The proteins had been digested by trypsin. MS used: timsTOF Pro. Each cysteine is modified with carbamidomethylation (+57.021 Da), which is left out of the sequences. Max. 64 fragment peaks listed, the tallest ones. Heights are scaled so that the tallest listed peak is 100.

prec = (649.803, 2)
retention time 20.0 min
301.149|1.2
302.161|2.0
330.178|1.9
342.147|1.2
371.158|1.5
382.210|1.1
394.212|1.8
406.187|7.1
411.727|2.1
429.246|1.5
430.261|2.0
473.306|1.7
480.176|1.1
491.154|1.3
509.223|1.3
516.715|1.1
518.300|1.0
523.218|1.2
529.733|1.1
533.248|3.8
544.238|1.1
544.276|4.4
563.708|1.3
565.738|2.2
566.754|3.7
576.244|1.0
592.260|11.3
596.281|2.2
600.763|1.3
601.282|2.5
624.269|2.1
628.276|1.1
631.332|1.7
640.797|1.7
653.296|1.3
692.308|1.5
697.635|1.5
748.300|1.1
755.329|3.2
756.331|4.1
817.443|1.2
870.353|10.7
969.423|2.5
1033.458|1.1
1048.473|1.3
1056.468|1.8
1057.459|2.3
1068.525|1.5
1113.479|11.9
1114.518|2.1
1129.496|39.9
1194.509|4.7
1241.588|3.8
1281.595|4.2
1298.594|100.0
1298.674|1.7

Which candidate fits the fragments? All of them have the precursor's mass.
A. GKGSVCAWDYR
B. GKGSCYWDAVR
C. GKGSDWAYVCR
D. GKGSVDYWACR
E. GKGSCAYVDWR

D

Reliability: 99%
Interpreted peaks: 406.19: y(3), 592.26: y(4), 755.33: y(5), 870.35: y(6), 969.42: y(7), 1056.47: y(8), 1113.48: y(9), 1241.59: y(10), 330.18: b(4), 429.25: b(5), 544.28: b(6), 640.80: precursor-H2O(2+), 1298.59: precursor